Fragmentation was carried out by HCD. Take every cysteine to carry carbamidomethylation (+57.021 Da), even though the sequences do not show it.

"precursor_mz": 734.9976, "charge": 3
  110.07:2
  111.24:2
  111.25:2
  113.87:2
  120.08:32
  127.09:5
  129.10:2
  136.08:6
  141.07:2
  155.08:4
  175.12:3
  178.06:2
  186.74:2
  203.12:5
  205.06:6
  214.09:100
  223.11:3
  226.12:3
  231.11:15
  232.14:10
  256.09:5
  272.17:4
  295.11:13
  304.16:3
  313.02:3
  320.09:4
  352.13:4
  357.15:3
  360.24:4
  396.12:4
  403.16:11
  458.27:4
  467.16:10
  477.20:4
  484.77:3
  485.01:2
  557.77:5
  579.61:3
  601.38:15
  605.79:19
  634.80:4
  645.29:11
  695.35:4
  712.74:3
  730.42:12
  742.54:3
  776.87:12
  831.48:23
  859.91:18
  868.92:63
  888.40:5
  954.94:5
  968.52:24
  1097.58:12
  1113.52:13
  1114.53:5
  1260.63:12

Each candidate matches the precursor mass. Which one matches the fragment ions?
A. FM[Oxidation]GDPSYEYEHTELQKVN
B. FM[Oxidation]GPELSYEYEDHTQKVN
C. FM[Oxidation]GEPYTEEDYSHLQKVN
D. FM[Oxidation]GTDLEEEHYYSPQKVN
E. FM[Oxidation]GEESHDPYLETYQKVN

Answer: A
The b and y ions that match come to 13 for A, 3 for B, 4 for C, 3 for D and 3 for E.

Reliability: fairly high
Peak labels: 110.07 immonium H | 120.08 immonium F | 136.08 immonium Y | 205.06 int. M[Oxidation]G | 231.11 b2-CH4SO | 295.11 b2 | 352.13 b3 | 403.16 b4-CH4SO | 467.16 b4 | 484.77 y8++ | 601.38 y5 | 695.35 y11++ | 730.42 y6 | 776.87 y12++ | 831.48 y7 | 859.91 y14-H2O++ | 868.92 y14++ | 954.94 y16++ | 968.52 y8 | 1097.58 y9 | 1260.63 y10